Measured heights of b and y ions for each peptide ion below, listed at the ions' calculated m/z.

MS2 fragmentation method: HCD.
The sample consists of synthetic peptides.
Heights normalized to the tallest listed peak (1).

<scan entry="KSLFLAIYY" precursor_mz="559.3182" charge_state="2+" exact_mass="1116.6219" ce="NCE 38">
<moz>182.0812 216.1343 329.2183 330.7076 345.1445 476.2867 589.3708 660.4079 773.4920 936.5553</moz>
<I>1.00 0.04 0.12 0.01 0.71 0.13 0.26 0.87 0.48 0.04</I>
<ann>"y1" "b2" "b3" "b6++" "y2" "b4" "b5" "b6" "b7" "b8"</ann>
</scan>

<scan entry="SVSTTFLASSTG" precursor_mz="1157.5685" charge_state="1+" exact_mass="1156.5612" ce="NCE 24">
<moz>351.1510 476.2351 535.2722 623.3035 682.3406 736.3876 783.3883 807.4247 894.4567 971.4680 981.4888 1082.5364</moz>
<I>0.05 0.10 0.58 0.39 0.61 0.75 0.12 1.00 0.72 0.15 0.18 0.17</I>
<ann>"y4" "b5" "y6" "b6" "y7" "b7" "y8" "b8" "b9" "y10" "b10" "b11"</ann>
</scan>

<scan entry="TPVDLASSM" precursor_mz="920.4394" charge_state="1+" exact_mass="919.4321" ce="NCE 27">
<moz>150.0583 199.1077 237.0903 298.1761 324.1224 413.2031 526.2871 597.3243 623.2705 684.3563 722.3389 771.3883 819.3917</moz>
<I>0.02 0.11 0.05 0.18 0.07 0.90 0.94 1.00 0.07 0.36 0.01 0.13 0.09</I>
<ann>"y1" "b2" "y2" "b3" "y3" "b4" "b5" "b6" "y6" "b7" "y7" "b8" "y8"</ann>
</scan>

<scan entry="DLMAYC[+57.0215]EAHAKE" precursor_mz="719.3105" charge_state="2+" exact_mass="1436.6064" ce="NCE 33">
<moz>148.0604 229.1183 276.1554 347.1925 360.1588 422.6845 431.1959 484.2514 504.2162 539.7347 555.2885 594.2592 605.2550 684.3311 844.3618 1007.4251 1078.4623 1091.4285 1209.5027</moz>
<I>0.07 1.00 0.18 0.12 0.44 0.04 0.18 0.30 0.09 0.07 0.18 0.01 0.08 0.12 0.37 0.43 0.45 0.02 0.16</I>
<ann>"y1" "b2" "y2" "y3" "b3" "y7++" "b4" "y4" "y8++" "y9++" "y5" "b5" "y10++" "y6" "y7" "y8" "y9" "b9" "y10"</ann>
</scan>

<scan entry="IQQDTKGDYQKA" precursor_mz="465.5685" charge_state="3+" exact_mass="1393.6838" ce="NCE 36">
<moz>218.1499 242.1499 255.1396 346.2085 370.2085 405.2112 455.7351 485.2354 509.2718 681.3203 809.4152 910.4629 1025.4899</moz>
<I>1.00 0.38 0.04 0.08 0.02 0.09 0.13 0.04 0.19 0.45 0.14 0.11 0.14</I>
<ann>"y2" "b2" "y4++" "y3" "b3" "y7++" "y8++" "b4" "y4" "y6" "y7" "y8" "y9"</ann>
</scan>

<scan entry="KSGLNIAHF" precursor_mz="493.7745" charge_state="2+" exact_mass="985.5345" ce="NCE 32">
<moz>166.0863 216.1343 273.1557 303.1452 307.1870 342.7056 374.1823 386.2398 411.2350 487.2664 500.2827 601.3093 613.3668 684.4039 714.3933 771.4148 821.4628 858.4468</moz>
<I>0.08 0.07 0.01 1.00 0.01 0.01 0.36 0.04 0.23 0.08 0.09 0.16 0.14 0.74 0.05 0.34 0.09 0.88</I>
<ann>"y1" "b2" "b3" "y2" "b6++" "b7++" "y3" "b4" "b8++" "y4" "b5" "y5" "b6" "b7" "y6" "y7" "b8" "y8"</ann>
</scan>

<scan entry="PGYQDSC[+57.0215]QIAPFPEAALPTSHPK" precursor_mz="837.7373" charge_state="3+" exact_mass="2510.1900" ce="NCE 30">
<moz>147.1128 155.0815 244.1656 333.6821 381.2245 390.2242 446.2034 468.2565 561.2303 574.3090 666.3569 696.3695 779.4410 850.4781 921.5153 936.3516 1049.4357 1120.4728 1147.6106 1364.5940 1391.7318</moz>
<I>0.14 0.11 0.29 0.10 0.09 0.05 0.19 0.06 0.27 0.45 1.00 0.14 0.19 0.18 0.25 0.48 0.36 0.37 0.66 0.16 0.29</I>
<ann>"y1" "b2" "y2" "y6++" "y3" "y7++" "b4" "y4" "b5" "y11++" "y6" "y13++" "y7" "y8" "y9" "b8" "b9" "b10" "y11" "b12" "y13"</ann>
</scan>

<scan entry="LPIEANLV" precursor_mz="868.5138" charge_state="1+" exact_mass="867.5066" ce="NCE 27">
<moz>211.1441 231.1703 324.2282 345.2133 416.2504 453.2708 524.3079 545.2930 638.3508 658.3770 751.4349 755.4298</moz>
<I>0.24 0.02 0.12 0.02 0.02 0.46 0.53 0.11 1.00 0.01 0.88 0.18</I>
<ann>"b2" "y2" "b3" "y3" "y4" "b4" "b5" "y5" "b6" "y6" "b7" "y7"</ann>
</scan>

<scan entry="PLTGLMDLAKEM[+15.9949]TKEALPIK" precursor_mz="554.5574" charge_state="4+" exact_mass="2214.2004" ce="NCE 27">
<moz>147.1128 211.1441 312.1918 357.2496 435.2479 458.9269 482.2973 496.6216 541.3708 578.6440 588.3207 613.3378 616.3387 620.3266 635.3459 652.3682 652.6776 669.0284 687.8867 690.3722 706.7231 728.3647 744.4287 801.9422 867.4625 929.9863 952.5152</moz>
<I>0.13 0.31 0.03 0.09 0.03 0.03 0.06 0.13 0.02 0.06 0.06 0.03 0.06 0.03 0.15 0.07 0.07 1.00 0.11 0.06 0.25 0.09 0.07 0.12 0.08 0.04 0.05</I>
<ann>"y1" "b2" "b3" "y3" "y11+++" "y12+++" "b5" "y13+++" "y5" "y15+++" "y10++" "b6" "y16+++" "b17+++" "y17+++" "y11++" "b18+++" "y18+++" "y12++" "b19+++" "y19+++" "b7" "y13++" "y14++" "y15++" "b17++" "y17++"</ann>
</scan>

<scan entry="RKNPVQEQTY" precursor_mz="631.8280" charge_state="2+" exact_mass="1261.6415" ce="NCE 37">
<moz>182.0812 283.1288 285.2033 298.1874 362.2166 399.2463 411.1874 426.7379 490.7672 496.2990 541.2911 595.3674 723.4260 852.4686 980.5272 1081.5748</moz>
<I>0.85 0.64 0.18 0.10 0.06 0.60 0.04 0.25 0.19 0.10 0.04 0.96 1.00 0.97 0.54 0.05</I>
<ann>"y1" "y2" "b2" "b5++" "b6++" "b3" "y3" "b7++" "b8++" "b4" "b9++" "b5" "b6" "b7" "b8" "b9"</ann>
</scan>

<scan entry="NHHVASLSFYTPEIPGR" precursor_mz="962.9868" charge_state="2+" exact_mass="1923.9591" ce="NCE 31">
<moz>175.1190 252.1091 329.1932 389.1680 442.2773 488.2365 559.2736 668.3726 769.4203 837.4359 932.4836 1079.5520 1166.5841 1366.7002 1437.7373 1536.8057</moz>
<I>0.20 0.87 0.69 0.86 0.18 0.48 0.16 0.59 0.14 0.77 0.20 0.20 0.56 0.22 1.00 0.54</I>
<ann>"y1" "b2" "y3" "b3" "y4" "b4" "b5" "y6" "y7" "y15++" "y8" "y9" "y10" "y12" "y13" "y14"</ann>
</scan>